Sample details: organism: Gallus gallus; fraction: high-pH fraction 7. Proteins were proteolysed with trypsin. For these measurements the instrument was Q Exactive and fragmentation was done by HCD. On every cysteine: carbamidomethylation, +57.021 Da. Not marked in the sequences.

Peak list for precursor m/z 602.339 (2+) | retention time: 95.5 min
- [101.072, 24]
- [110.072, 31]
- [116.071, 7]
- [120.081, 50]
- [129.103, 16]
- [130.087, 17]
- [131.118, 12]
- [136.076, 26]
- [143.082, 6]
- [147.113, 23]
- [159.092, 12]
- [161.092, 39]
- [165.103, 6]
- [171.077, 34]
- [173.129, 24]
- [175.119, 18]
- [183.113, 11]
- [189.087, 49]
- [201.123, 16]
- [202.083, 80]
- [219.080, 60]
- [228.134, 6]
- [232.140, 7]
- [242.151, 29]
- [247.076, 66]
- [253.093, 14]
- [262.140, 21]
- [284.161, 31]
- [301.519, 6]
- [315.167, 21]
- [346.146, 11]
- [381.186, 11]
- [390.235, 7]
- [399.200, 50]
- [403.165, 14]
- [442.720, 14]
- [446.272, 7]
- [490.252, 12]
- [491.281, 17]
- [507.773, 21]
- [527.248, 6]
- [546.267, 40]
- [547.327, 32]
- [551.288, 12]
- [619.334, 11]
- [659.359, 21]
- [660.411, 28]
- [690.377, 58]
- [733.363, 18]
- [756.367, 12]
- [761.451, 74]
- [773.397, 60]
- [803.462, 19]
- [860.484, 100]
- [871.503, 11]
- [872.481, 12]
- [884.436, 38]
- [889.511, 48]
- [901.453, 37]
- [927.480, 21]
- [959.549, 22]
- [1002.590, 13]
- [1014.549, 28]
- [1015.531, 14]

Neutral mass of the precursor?
Taking the proton mass 1.00728 off the m/z and then multiplying by 2 gives 1202.663 Da.

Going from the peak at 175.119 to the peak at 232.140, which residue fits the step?
The distance between the peaks is 57.021, which fits the residue mass of glycine (G), 57.021.

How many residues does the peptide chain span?
A total of 11 residues.

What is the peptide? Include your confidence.
SNLQTITTLGR
Conf.: near certain

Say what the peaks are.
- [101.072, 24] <immonium Q>
- [110.072, 31] <?>
- [116.071, 7] <?>
- [120.081, 50] <?>
- [129.103, 16] <?>
- [130.087, 17] <?>
- [131.118, 12] <?>
- [136.076, 26] <?>
- [143.082, 6] <?>
- [147.113, 23] <?>
- [159.092, 12] <?>
- [161.092, 39] <?>
- [165.103, 6] <?>
- [171.077, 34] <?>
- [173.129, 24] <?>
- [175.119, 18] <y1>
- [183.113, 11] <?>
- [189.087, 49] <?>
- [201.123, 16] <?>
- [202.083, 80] <b2>
- [219.080, 60] <?>
- [228.134, 6] <?>
- [232.140, 7] <y2>
- [242.151, 29] <?>
- [247.076, 66] <?>
- [253.093, 14] <?>
- [262.140, 21] <?>
- [284.161, 31] <?>
- [301.519, 6] <?>
- [315.167, 21] <b3>
- [346.146, 11] <?>
- [381.186, 11] <?>
- [390.235, 7] <?>
- [399.200, 50] <?>
- [403.165, 14] <?>
- [442.720, 14] <?>
- [446.272, 7] <y4>
- [490.252, 12] <?>
- [491.281, 17] <?>
- [507.773, 21] <?>
- [527.248, 6] <b5-17>
- [546.267, 40] <?>
- [547.327, 32] <?>
- [551.288, 12] <?>
- [619.334, 11] <?>
- [659.359, 21] <?>
- [660.411, 28] <?>
- [690.377, 58] <?>
- [733.363, 18] <?>
- [756.367, 12] <?>
- [761.451, 74] <y7>
- [773.397, 60] <?>
- [803.462, 19] <?>
- [860.484, 100] <?>
- [871.503, 11] <y8-18>
- [872.481, 12] <y8-17>
- [884.436, 38] <?>
- [889.511, 48] <y8>
- [901.453, 37] <?>
- [927.480, 21] <?>
- [959.549, 22] <?>
- [1002.590, 13] <y9>
- [1014.549, 28] <?>
- [1015.531, 14] <?>
Likely co-fragmented peptide: TSLQNLFHDK [z=2] - 147.113 -> y1 | 189.087 -> b2 | 262.140 -> y2 | 399.200 -> y3 | 546.267 -> y4 | 773.397 -> y6 | 901.453 -> y7